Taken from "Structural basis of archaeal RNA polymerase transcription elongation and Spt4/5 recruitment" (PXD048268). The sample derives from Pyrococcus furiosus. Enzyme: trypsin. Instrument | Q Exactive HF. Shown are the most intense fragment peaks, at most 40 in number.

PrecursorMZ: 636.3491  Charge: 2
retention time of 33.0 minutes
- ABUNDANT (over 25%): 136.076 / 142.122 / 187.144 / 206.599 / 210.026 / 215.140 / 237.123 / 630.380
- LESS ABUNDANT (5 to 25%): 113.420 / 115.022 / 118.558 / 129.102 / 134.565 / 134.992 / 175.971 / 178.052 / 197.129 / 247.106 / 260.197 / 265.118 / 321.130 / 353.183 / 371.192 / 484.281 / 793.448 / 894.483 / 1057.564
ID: ITYTYPSSVLK, probability 99%
Mods: none | Theoretical neutral mass: 1270.6809 Da | Precursor mass error: +2.2 ppm | Share of listed intensity explained: 65% | Cleavages seen: 5 of 10 | Observed mass: 1270.684 Da | Residues whose order the peaks leave open: I1-T2, P6-V9, L10-K11
Matched peaks:
136.076 → immonium Y
630.380 → y6
187.144 → a2
237.123 → internal-TY-CO
215.140 → b2
793.448 → y7
894.483 → y8
265.118 → internal-TY
1057.564 → y9
260.197 → y2
371.192 → internal-PSSV
197.129 → b2-H2O
129.102 → y1-H2O
247.106 → internal-TY-H2O